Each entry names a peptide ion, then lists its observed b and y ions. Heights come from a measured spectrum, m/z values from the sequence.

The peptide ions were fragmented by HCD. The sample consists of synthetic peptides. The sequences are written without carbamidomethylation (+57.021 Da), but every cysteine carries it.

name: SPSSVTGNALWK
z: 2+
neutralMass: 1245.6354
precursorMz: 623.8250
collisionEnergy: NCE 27
mz: [147.113,185.092,272.124,333.192,359.156,444.751,446.276,458.225,488.267,517.313,531.783,559.272,580.309,616.294,631.356,688.378,730.337,789.425,801.374,888.494,914.458,975.526,1062.558,1100.537,1159.611]
rel: [14,51,19,30,15,3,8,15,1,5,2,9,55,1,5,39,2,100,4,28,5,30,43,2,1]
ion: ["y1","b2","b3","y2","b4","y8²⁺","y3","b5","y9²⁺","y4","y10²⁺","b6","y11²⁺","b7","y5","y6","b8","y7","b9","y8","b10","y9","y10","b11","y11"]

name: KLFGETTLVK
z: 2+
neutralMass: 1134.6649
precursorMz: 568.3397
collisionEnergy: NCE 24
mz: [147.113,242.186,246.181,359.265,389.255,447.750,504.292,561.361,575.319,690.403,747.425,777.414,890.498,894.493,989.567,1007.577]
rel: [16,18,8,2,5,2,2,5,3,4,19,5,18,100,28,63]
ion: ["y1","b2","y2","y3","b3","y8²⁺","y9²⁺","y5","b5","y6","y7","b7","b8","y8","b9","y9"]

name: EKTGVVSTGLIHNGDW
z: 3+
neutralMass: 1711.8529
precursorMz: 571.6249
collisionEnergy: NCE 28
mz: [205.097,258.145,307.679,320.124,351.195,359.193,371.169,377.146,401.719,416.214,427.711,456.222,486.772,491.188,506.746,515.282,550.262,599.796,611.843,614.351,628.247,649.330,668.865,697.375,701.383,728.365,741.331,754.889,792.412,802.430,854.416,859.452,911.437,972.536,1012.485,1085.620,1099.517,1198.585]
rel: [100,36,4,17,3,10,1,2,1,3,5,5,1,6,11,26,6,1,4,16,29,1,4,4,7,8,33,44,1,2,12,12,39,3,12,2,12,1]
ion: ["y1","b2","b6²⁺","y2","b7²⁺","b3","y6²⁺","y3","b8²⁺","b4","y7²⁺","y8²⁺","b10²⁺","y4","y9²⁺","b5","y10²⁺","y11²⁺","b12²⁺","b6","y5","y12²⁺","b13²⁺","b14²⁺","b7","y14²⁺","y6","b15²⁺","y15²⁺","b8","y7","b9","y8","b10","y9","b11","y10","y11"]

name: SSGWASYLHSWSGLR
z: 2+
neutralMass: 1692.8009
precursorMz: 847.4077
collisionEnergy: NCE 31
mz: [175.071,175.119,232.093,345.224,418.172,421.717,432.257,478.259,489.209,559.791,576.241,603.307,618.336,638.825,705.368,731.865,739.305,760.376,803.892,842.427,852.389,955.511,989.448,1076.480,1118.574,1205.606,1262.559,1276.643,1462.723,1519.744]
rel: [5,17,4,10,15,8,21,5,19,6,6,17,27,18,76,8,5,16,4,100,6,66,10,5,43,82,2,65,4,7]
ion: ["b2","y1","b3","y3","b4","y7²⁺","y4","y8²⁺","b5","y9²⁺","b6","y10²⁺","y5","y11²⁺","y6","y12²⁺","b7","y13²⁺","y14²⁺","y7","b8","y8","b9","b10","y9","y10","b11","y11","y12","y13"]

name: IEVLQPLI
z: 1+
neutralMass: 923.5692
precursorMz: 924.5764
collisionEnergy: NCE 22
mz: [243.134,245.186,342.202,342.239,455.286,470.297,583.345,680.398,682.450,793.482]
rel: [5,4,19,36,18,11,100,4,5,15]
ion: ["b2","y2","b3","y3","b4","y4","b5","b6","y6","b7"]

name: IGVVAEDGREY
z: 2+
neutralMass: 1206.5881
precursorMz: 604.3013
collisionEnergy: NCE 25
mz: [171.113,182.081,270.181,311.124,369.250,384.662,420.180,440.287,449.243,467.225,469.714,513.764,519.249,524.246,547.759,569.329,639.273,684.356,741.378,768.316,839.353,897.479,938.421,1026.521,1037.490,1094.511]
rel: [18,2,61,1,19,1,1,9,1,1,8,5,8,14,1,3,22,3,1,42,100,2,59,2,6,19]
ion: ["b2","y1","b3","y2","b4","y6²⁺","y7²⁺","b5","b9²⁺","y3","y8²⁺","b10²⁺","y9²⁺","y4","y10²⁺","b6","y5","b7","b8","y6","y7","b9","y8","b10","y9","y10"]

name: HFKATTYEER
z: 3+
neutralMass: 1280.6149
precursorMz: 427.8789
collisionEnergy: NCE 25
mz: [175.119,242.637,285.135,293.161,298.637,304.162,343.685,349.161,425.216,433.204,484.267,489.738,499.251,572.785,596.267,686.362,697.315,798.363,869.400]
rel: [20,7,17,13,16,34,4,13,8,68,7,6,10,35,100,5,45,10,10]
ion: ["y1","b4²⁺","b2","b5²⁺","y4²⁺","y2","b6²⁺","y5²⁺","b7²⁺","y3","b4","b8²⁺","y8²⁺","y9²⁺","y4","b6","y5","y6","y7"]

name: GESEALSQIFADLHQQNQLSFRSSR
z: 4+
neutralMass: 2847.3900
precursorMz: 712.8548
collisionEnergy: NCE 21
mz: [187.071,274.103,403.146,474.183,496.587,534.282,572.624,587.267,596.303,611.818,645.326,674.299,675.847,683.020,725.707,744.377,754.717,792.412,800.919,802.358,816.091,858.432,859.105,888.116,893.951,915.442,967.485,1024.027,1131.572]
rel: [31,11,9,13,1,6,3,15,5,1,16,3,2,20,19,3,100,65,2,2,58,3,14,42,3,2,6,4,2]
ion: ["b2","b3","b4","b5","y12³⁺","y13³⁺","y14³⁺","b6","y15³⁺","y10²⁺","y16³⁺","b7","y11²⁺","y17³⁺","y18³⁺","y12²⁺","y19³⁺","y20³⁺","y13²⁺","b8","y21³⁺","y14²⁺","y22³⁺","y23³⁺","y15²⁺","b9","y16²⁺","y17²⁺","y19²⁺"]

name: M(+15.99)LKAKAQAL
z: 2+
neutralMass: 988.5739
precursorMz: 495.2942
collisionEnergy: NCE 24
mz: [132.102,203.139,261.127,331.198,365.235,394.228,402.235,429.747,460.259,530.330,588.354,601.367,659.391,729.462,787.449,842.546,858.487]
rel: [8,19,27,5,9,26,5,100,7,6,9,39,13,52,15,4,4]
ion: ["y1","y2","b2","y3","y7²⁺","b7²⁺","y4","b8²⁺","b4","y5","b5","y6","b6","y7","b7","y8","b8"]

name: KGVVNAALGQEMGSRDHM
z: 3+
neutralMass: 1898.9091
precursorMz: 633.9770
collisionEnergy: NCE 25
mz: [150.058,186.124,285.192,287.117,320.692,351.653,377.235,384.261,402.144,405.745,417.173,469.775,481.695,498.303,534.296,545.724,569.341,574.235,630.777,640.378,645.277,666.295,701.814,702.299,749.893,753.462,758.835,807.407,808.369,810.483,833.339,857.904,875.936,886.414,938.542,962.382,1067.584,1090.440,1147.462]
rel: [17,10,16,15,9,10,14,20,5,11,32,10,19,8,30,12,16,38,23,70,11,16,19,100,8,49,41,47,44,25,62,15,47,96,23,47,23,7,23]
ion: ["y1","b2","b3","y2","b7²⁺","y6²⁺","b8²⁺","b4","y3","b9²⁺","y7²⁺","b10²⁺","y8²⁺","b5","b11²⁺","y9²⁺","b6","y10²⁺","y11²⁺","b7","y5","y12²⁺","y13²⁺","y6","b15²⁺","b8","y14²⁺","b16²⁺","y15²⁺","b9","y7","y16²⁺","b17²⁺","y17²⁺","b10","y8","b11","y9","y10"]

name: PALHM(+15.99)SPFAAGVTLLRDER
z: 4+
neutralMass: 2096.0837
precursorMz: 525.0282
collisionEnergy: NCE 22
mz: [169.097,175.119,210.124,283.641,304.162,327.157,375.684,377.216,400.895,401.233,419.240,449.218,451.756,482.268,484.737,501.291,520.255,529.801,548.766,560.291,565.320,598.300,598.650,600.838,605.977,643.672,653.308,667.351,674.373,688.374,722.899,766.415,897.429]
rel: [5,5,3,11,45,40,12,6,7,7,14,50,6,58,40,11,38,86,9,10,84,4,28,100,4,14,19,14,28,3,42,8,5]
ion: ["b2","y1","b4²⁺","b5²⁺","y2","b6²⁺","b7²⁺","y10³⁺","y11³⁺","y6²⁺","b4","b8²⁺","y7²⁺","y13³⁺","b9²⁺","y8²⁺","b10²⁺","y9²⁺","b11²⁺","y15³⁺","y10²⁺","b12²⁺","b17³⁺","y11²⁺","y16³⁺","y17³⁺","b6","y18³⁺","y12²⁺","y5","y13²⁺","y14²⁺","b8"]